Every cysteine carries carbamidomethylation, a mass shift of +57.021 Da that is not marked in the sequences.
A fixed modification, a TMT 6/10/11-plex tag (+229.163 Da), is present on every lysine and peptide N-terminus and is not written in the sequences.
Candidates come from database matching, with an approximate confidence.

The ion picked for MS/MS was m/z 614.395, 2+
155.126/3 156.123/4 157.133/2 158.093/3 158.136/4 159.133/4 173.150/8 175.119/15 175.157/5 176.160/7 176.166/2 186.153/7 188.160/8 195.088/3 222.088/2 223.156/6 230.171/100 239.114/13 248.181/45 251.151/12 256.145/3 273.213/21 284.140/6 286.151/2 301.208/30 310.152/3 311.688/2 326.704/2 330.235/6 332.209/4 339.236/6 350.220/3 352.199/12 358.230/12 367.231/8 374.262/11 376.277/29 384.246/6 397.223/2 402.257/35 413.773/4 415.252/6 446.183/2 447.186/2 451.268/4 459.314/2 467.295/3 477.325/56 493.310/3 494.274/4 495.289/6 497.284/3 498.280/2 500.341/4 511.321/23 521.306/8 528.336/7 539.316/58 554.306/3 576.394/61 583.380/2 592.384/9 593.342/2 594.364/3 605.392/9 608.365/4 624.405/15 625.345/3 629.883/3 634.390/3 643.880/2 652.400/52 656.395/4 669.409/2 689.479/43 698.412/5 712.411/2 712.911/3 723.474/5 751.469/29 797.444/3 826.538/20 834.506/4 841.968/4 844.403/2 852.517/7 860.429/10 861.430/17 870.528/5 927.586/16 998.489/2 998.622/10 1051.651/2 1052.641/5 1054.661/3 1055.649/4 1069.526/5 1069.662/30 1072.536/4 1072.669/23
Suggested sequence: ATHLVTK (confident)
PTMs: only the fixed ones
Theoretical neutral mass: 1226.7753 Da
Share of listed intensity explained: 65%
Bonds covered: 6 of 6
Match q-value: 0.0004
Protein: Serine/threonine-protein kinase SIK3 (Sik3, M0RD40)
Location: 83-89
Precursor neutral mass: 1226.775 Da
Order taken from the database: none
Assignments:
y1 +K	376.277
y2 +T	477.325
y3 +V	576.394
y4 +L	689.479
y5 +H	826.538
y5++	413.773
y6 +T	927.586
b1 +A	301.208
b2 +T	402.257
b3 +H	539.316
b4 +L	652.400
b4++	326.704
b5 +V	751.469
b6 +T	852.517
y2-H2O	459.314
b2-H2O	384.246
b3-H2O	521.306
b4-H2O	634.390
b5-H2O++	367.231
b6-H2O	834.506
a1	273.213
a2	374.262
a3	511.321
a4	624.405
a5	723.474
prec-H2O++	605.392
HL-CO internal	223.156
TH internal	239.114
HL internal	251.151
HLV internal	350.220
THL internal	352.199
THLV internal	451.268
whole tag	230.171

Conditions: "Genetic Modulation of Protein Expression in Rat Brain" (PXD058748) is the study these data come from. Taxon: Rattus norvegicus. Proteins were cut into peptides with trypsin. Instrument: Orbitrap Fusion; fragmentation: HCD.